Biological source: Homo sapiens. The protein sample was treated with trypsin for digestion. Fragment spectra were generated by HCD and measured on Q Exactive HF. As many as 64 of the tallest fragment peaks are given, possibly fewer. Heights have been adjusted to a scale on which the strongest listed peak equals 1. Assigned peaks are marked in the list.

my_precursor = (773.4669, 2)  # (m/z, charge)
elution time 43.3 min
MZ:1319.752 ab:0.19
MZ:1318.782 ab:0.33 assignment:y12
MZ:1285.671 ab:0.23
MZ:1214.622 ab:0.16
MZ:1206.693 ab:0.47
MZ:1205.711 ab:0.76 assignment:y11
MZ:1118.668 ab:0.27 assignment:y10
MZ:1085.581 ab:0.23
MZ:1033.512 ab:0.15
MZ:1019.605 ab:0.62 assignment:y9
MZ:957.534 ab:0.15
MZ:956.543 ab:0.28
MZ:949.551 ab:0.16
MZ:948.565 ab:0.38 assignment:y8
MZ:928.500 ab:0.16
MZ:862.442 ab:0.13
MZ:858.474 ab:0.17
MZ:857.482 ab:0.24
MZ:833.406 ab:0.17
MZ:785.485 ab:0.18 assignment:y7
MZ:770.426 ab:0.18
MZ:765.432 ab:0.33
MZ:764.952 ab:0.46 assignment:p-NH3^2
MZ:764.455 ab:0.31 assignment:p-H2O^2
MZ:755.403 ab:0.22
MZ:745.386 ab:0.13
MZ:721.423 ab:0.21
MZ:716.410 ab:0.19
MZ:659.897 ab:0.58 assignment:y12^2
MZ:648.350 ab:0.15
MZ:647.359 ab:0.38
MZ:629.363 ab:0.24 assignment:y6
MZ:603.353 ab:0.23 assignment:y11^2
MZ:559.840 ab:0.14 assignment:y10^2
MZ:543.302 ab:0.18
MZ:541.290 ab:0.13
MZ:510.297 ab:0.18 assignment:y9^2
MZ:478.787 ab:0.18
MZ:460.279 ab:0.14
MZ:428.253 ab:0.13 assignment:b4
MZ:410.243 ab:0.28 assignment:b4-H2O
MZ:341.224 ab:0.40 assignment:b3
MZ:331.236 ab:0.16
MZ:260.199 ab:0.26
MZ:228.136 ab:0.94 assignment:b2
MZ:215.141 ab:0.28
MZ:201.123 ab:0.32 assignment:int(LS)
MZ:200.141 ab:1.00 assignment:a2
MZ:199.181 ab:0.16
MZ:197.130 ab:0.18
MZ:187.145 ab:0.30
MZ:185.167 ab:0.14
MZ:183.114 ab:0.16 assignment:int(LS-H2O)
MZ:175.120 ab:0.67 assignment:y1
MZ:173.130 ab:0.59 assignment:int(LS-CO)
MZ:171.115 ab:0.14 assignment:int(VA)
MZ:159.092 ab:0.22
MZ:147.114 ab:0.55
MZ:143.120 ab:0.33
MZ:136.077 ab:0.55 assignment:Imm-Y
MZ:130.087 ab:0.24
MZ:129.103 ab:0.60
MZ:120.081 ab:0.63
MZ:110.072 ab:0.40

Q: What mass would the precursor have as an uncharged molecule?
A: Applying (m/z − 1.00728) × 2 yields 1544.919 Da.

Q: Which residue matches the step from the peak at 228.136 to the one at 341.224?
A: Spacing 113.088 -> leucine or isoleucine (L/I), residue mass 113.084.

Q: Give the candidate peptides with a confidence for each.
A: NLLSVAYK(me2)NVIGAR (good)

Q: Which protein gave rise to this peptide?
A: 14-3-3 protein epsilon (YWHAE, P62258), residues 43 to 56.

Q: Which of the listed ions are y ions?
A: y1, y6, y7, y8, y9, y10, y11 and y12.

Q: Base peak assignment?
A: The identity of the m/z 200.141 peak is a2: the first 2 residues (NL), charge 1+, minus CO.

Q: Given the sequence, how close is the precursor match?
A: The deviation from the calculated m/z of 773.4592 is +9.9 ppm.